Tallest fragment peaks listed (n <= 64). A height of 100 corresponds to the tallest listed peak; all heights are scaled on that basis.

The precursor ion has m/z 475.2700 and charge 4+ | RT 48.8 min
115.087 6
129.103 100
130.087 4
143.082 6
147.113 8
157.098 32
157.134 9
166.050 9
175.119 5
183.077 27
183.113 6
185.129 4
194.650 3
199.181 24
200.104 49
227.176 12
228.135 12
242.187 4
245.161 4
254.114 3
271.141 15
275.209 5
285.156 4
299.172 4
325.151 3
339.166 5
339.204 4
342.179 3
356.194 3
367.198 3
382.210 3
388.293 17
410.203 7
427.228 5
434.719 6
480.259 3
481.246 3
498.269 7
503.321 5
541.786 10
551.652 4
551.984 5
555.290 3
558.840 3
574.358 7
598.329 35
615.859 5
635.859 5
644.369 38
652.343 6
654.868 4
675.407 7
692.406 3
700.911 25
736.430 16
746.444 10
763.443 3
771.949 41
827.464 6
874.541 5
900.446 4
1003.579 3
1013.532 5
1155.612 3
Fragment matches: 115.087 is int(AA-CO); 129.103 is a(2); 130.087 is y(1)-NH3; 143.082 is int(AA); 147.113 is y(1); 157.098 is b(2); 157.134 is int(AL-CO); 185.129 is int(AL); 194.650 is y(3) 2+; 200.104 is int(AQ); 228.135 is b(3); 242.187 is int(LK); 271.141 is int(AQA); 275.209 is y(2); 285.156 is int(LGN); 299.172 is int(VAQ); 339.166 is b(4)-NH3; 342.179 is int(AQAA); 356.194 is b(4); 388.293 is y(3); 410.203 is b(5)-NH3; 427.228 is b(5); 480.259 is b(6)-H2O; 481.246 is b(6)-NH3; 498.269 is b(6); 503.321 is y(4); 558.840 is y(10) 2+; 574.358 is y(5); 615.859 is y(11) 2+; 635.859 is y(12)-NH3 2+; 644.369 is y(12) 2+; 675.407 is y(6); 700.911 is y(13) 2+; 736.430 is y(14) 2+; 746.444 is y(7); 771.949 is y(15) 2+; 827.464 is y(16)-NH3 2+; 874.541 is y(8); 1003.579 is y(9)
Interpretation: GVAQAALGNLEKATADLKK (confidence 0.90)
Mods: none | Theoretical neutral mass: 1897.0633 Da | Mass error: -6.5 ppm | Explained intensity: 72% | Bonds covered: 17 of 18 | Protein's organism: Homo sapiens | Measured neutral mass: 1897.051 Da | Residues the ladder does not order: G1-V2

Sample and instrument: Sample from Homo sapiens. Proteins were subjected to digestion with trypsin. Fragmentation: HCD.